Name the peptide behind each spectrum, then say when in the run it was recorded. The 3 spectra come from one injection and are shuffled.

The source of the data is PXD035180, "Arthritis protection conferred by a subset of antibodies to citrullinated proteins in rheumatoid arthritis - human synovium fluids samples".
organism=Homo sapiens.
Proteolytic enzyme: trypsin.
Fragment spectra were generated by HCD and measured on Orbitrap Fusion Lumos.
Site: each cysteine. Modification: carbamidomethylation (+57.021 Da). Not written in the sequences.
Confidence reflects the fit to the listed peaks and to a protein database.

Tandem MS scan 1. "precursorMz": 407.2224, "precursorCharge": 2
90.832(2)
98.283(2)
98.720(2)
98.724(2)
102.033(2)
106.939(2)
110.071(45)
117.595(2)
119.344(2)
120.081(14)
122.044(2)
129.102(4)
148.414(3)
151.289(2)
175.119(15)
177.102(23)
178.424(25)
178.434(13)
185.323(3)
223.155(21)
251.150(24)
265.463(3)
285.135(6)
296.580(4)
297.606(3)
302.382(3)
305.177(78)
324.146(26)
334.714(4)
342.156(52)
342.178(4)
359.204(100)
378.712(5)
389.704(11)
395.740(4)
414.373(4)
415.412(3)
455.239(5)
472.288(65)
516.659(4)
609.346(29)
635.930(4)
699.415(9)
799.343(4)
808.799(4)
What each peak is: y1 +R (175.12); y3 +PS (359.20); y4 +L (472.29); y5 +H (609.35); y5++ (305.18); y6++ +F (378.71); b3 +GFH (342.16); b4 +L (455.24); y3-NH3 (342.18); b3-H2O (324.15); a2 (177.10); int HL-CO (223.16); int HL (251.15); int FH (285.14); imm H (110.07); imm F (120.08)
Candidate peptides:
  GFHLPSR (high, 99%)
Elution time: 38.7 minutes

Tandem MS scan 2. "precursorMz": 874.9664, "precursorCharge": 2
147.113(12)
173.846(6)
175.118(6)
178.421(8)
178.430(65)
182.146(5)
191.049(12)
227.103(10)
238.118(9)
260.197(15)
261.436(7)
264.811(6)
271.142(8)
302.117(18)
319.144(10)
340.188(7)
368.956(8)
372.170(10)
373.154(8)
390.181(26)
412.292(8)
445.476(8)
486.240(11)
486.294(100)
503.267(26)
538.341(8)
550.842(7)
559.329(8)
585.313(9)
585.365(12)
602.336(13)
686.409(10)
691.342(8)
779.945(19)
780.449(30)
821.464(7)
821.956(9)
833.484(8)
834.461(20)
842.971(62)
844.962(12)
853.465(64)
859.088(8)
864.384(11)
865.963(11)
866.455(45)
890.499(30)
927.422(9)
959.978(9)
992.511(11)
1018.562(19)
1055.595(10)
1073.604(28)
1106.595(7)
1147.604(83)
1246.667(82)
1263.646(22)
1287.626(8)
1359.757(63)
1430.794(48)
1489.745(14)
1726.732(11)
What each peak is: y1 +K (147.11); y2 +I (260.20); y4 +PE (486.29); y5 +V (585.37); y6 +T (686.41); y7 +F (833.48); y8 +G (890.50); y9 +Q (1018.56); y10 +E (1147.60); y11 +V (1246.67); y12 +L (1359.76); y13 +A (1430.79); y14++ +K (779.95); b1 +(carb)-M(ox) (191.05); b2 +K (319.14); b3 +A (390.18); b4 +L (503.27); b5 +V (602.34); b11 (1263.65); b13 +PE (1489.75); b2-NH3 (302.12); b3-H2O (372.17); b3-NH3 (373.15); b4-NH3 (486.24); b5-CH4SO (538.34); b5-NH3 (585.31); precursor-CH4SO++ (842.97); precursor-H2O++ (865.96); precursor-NH3++ (866.46); int PE (227.10); int PEI (340.19); int KALV (412.29); y14++ isotope (780.45)
Candidate peptides:
  (carb)-M(ox)KALVEQGFTVPEIK (fairly high, 90%)
Elution time: 71.1 minutes

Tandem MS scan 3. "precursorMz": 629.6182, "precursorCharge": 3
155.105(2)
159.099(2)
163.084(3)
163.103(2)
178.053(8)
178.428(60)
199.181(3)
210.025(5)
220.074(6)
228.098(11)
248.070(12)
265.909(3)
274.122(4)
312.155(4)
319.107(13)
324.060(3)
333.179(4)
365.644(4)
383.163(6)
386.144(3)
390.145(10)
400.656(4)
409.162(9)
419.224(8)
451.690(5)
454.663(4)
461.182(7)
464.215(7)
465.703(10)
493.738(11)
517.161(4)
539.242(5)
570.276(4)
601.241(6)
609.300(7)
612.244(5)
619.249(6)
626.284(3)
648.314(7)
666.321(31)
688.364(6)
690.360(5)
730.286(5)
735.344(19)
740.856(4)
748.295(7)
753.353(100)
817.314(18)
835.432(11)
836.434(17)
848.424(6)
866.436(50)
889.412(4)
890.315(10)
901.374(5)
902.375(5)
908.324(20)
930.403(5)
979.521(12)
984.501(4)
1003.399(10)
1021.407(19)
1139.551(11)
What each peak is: y4 (419.22); y5 +W(kyn) (609.30); y6 +G (666.32); y7 +S (753.35); y8 +I (866.44); y9 +L (979.52); y10 +C (1139.55); y10++ (570.28); b2 +SC (248.07); b3 +A (319.11); b4 +A (390.15); b5 +A (461.18); b7 +GT (619.25); b8 +E (748.30); b9 +C (908.32); b10 +L (1021.41); y6-H2O (648.31); y7-H2O (735.34); y8-H2O (848.42); y11-NH3++ (626.28); b7-H2O (601.24); b8-H2O (730.29); b9-H2O (890.32); b10-H2O (1003.40); a2 (220.07); int CL (274.12)
Candidate peptides:
  SCAAAGTECLISGW(kyn)GNTK (fairly high, 90%)
Elution time: 56.6 minutes